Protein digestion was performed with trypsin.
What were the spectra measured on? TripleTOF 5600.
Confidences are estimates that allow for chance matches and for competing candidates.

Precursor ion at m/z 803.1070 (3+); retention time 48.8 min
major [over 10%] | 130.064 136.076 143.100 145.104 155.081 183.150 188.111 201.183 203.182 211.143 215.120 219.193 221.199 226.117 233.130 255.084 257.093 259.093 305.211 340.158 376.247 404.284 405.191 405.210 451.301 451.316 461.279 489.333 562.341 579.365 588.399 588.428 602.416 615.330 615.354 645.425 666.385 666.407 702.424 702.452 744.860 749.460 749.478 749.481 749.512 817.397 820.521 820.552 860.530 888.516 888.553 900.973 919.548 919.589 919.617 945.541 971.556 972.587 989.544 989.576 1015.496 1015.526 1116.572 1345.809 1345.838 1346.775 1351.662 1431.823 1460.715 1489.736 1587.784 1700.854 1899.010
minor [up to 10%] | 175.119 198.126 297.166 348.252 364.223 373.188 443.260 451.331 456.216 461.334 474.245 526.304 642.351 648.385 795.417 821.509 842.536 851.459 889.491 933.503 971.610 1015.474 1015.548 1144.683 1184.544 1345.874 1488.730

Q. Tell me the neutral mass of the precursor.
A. Subtract 1.00728 from the m/z and multiply the result by 3: 2406.299 Da.

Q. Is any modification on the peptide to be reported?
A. Yes. Modification(s): an iTRAQ 8-plex tag on the N-terminus, trioxidation on C14 and an iTRAQ 8-plex tag on K17.

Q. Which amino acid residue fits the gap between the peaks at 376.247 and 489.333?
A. The residue matching the gap of 113.086 is leucine or isoleucine (L/I), residue mass 113.084.

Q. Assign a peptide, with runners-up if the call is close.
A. (+304.21)-AILFAVPGAFTPTC(+47.98)SQK(+304.21)
ID confidence: good

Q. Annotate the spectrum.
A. 226.117: int PGA | 305.211: cleaved tag | 348.252: a1 | 373.188: int PGAF | 376.247: b1 | 451.316: y1 | 461.334: a2 | 489.333: b2 | 562.341: y2-NH3 | 579.365: y2 | 602.416: b3 | 648.385: y3-H2O | 666.407: y3 | 744.860: y11^2 | 749.481: b4 | 817.397: y4 | 820.521: b5 | 919.589: b6 | 1015.496: y6 | 1144.683: b9 | 1488.730: y11 | 1587.784: y12

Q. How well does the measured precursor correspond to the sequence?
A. Theoretical m/z 803.1099; mass error -3.6 ppm.

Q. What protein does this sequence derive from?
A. Glutaredoxin-dependent peroxiredoxin (Ahy_B03g062420, A0A444ZU75), residues 105 to 121; it is shared, with other genes numbering 1.